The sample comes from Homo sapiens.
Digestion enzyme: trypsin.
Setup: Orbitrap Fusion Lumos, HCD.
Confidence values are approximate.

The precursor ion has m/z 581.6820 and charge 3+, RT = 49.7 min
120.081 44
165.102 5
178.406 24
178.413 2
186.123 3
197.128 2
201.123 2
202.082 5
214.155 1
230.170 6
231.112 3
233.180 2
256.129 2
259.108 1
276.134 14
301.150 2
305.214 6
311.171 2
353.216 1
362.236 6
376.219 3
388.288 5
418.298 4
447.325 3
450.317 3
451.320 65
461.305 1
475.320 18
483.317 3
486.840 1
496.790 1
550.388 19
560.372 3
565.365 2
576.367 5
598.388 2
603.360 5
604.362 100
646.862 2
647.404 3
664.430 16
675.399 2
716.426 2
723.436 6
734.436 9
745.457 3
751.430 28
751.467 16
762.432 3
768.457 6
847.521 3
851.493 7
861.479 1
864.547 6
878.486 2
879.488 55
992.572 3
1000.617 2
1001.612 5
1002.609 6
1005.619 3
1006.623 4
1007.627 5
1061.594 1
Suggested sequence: (+304.21)-GLEFQISNVK(+304.21)
Assignment confidence: high
Molecular formula: C67[13C]14H133N15[15N]4O22
Calculated monoisotopic mass: 1742.0224 Da
Cleavages seen: 9 of 9
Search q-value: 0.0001
Taxon: Homo sapiens
Residues the ladder does not order: none
Identified fragments: 120.08 (immonium F) | 201.12 (int IS) | 202.08 (int SN) | 276.13 (int FQ) | 301.15 (int SNV) | 305.21 (whole tag) | 362.24 (b1) | 447.33 (a2) | 451.32 (y1) | 475.32 (b2) | 550.39 (y2) | 576.37 (a3) | 604.36 (b3) | 647.40 (y3-NH3) | 664.43 (y3) | 723.44 (a4) | 734.44 (y4-NH3) | 751.43 (b4) | 751.47 (y4) | 847.52 (y5-NH3) | 851.49 (a5) | 861.48 (b5-H2O) | 864.55 (y5) | 879.49 (b5) | 992.57 (b6) | 1061.59 (b7-H2O)